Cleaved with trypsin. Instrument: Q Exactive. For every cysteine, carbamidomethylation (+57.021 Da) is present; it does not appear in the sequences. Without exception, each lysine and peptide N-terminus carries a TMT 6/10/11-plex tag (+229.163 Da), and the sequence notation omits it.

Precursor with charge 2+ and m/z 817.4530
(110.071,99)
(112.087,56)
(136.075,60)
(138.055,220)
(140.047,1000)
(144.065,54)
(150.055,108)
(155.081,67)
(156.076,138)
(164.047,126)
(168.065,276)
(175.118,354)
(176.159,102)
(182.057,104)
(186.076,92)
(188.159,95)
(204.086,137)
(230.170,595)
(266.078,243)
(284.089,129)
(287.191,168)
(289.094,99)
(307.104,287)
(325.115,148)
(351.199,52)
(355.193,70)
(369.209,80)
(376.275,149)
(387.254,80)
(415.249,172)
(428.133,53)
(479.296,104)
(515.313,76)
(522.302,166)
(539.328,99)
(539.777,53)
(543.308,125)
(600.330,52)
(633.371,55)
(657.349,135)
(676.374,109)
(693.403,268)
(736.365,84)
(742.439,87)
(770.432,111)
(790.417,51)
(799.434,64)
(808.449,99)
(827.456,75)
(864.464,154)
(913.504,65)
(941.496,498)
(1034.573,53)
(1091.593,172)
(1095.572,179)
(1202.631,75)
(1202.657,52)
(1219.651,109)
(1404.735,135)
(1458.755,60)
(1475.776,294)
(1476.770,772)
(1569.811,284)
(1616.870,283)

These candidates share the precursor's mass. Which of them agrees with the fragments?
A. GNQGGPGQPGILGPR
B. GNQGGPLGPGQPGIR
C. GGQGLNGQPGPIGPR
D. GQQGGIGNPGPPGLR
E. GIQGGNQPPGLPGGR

D - GQQGGIGNPGPPGLR.

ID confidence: 0.99
Labelled peaks:
112.087 immonium R-NH3
175.118 y1
230.170 intact tag
287.191 b1
387.254 a2
415.249 b2
515.313 a3
522.302 y5-NH3
539.328 y5
543.308 b3
600.330 b4
657.349 b5
676.374 y7-NH3
693.403 y7
742.439 a6
770.432 b6
790.417 y8-NH3
808.449 parent-H2O^2
827.456 b7
864.464 y9
913.504 a8
941.496 b8
1034.573 y11
1091.593 y12
1095.572 b10
1202.631 y13-NH3
1219.651 y13